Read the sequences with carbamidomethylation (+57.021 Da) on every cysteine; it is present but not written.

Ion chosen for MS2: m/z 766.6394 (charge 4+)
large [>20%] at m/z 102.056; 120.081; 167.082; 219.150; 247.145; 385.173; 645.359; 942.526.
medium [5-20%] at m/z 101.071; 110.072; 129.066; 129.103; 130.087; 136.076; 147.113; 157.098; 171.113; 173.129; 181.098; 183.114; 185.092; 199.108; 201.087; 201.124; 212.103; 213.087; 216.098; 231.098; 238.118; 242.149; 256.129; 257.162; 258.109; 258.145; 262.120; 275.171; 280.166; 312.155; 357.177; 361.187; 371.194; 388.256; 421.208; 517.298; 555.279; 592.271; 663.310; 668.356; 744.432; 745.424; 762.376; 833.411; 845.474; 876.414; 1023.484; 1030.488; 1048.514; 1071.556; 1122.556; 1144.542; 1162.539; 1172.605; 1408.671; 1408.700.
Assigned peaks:
| m/z | ion |
|---|---|
| 147.11 | y1 +K |
| 275.17 | y2 +Q |
| 388.26 | y3 +L |
| 517.30 | y4 +E |
| 645.36 | y6 +GA |
| 744.43 | y7 +V |
| 845.47 | y8 +T |
| 942.53 | y9 +P |
| 1071.56 | y10 +E |
| 1172.61 | y11 +T |
| 247.15 | b2 +VF |
| 361.19 | b3 +N |
| 1023.48 | b9 |
| 1122.56 | b10 +V |
| 1408.67 | b13 +ATN |
| 129.10 | y1-H2O |
| 130.09 | y1-NH3 |
| 257.16 | y2-H2O |
| 258.15 | y2-NH3 |
| 219.15 | a2 |
| 762.38 | p-NH3++++ |
| 129.07 | internal GA |
| 157.10 | internal VG |
| 167.08 | internal PS-H2O |
| 171.11 | internal AV |
| 173.13 | internal VT-CO |
| 181.10 | internal PT-H2O |
| 183.11 | internal VT-H2O |
| 185.09 | internal PS |
| 199.11 | internal PT |
| 201.09 | internal EA |
| 201.12 | internal VT |
| 212.10 | internal NP |
| 213.09 | internal PD |
| 216.10 | internal TN |
| 231.10 | internal TE |
| 238.12 | internal PSA-H2O |
| 242.15 | internal LQ |
| 256.13 | internal PSA |
| 258.11 | internal GAE |
| 262.12 | internal FN |
| 357.18 | internal VGAE |
| 371.19 | internal ELQ |
| 385.17 | internal PSAE |
| 555.28 | internal PTVGAE |
| 592.27 | internal PDIHE |
| 663.31 | internal PDIHEA |
| 101.07 | imm Q |
| 102.06 | imm E |
| 110.07 | imm H |
| 120.08 | imm F |
Rank 1: VFNPDIHEAVATNPSAEVTEPTVGAELQK, near certain
Modifications: none; Calculated mass: 3062.5197 Da; Precursor error: +2.9 ppm; Matched intensity: 88%; Backbone bonds with an ion: 15 of 28; Precursor neutral mass: 3062.528 Da; Order not shown by the fragments: V1-F2, P4-A9, A11-N13, P14-V18, G24-A25

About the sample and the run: Sample details: material: cell pellet. Protein cleavage by trypsin. Spectra from Q Exactive.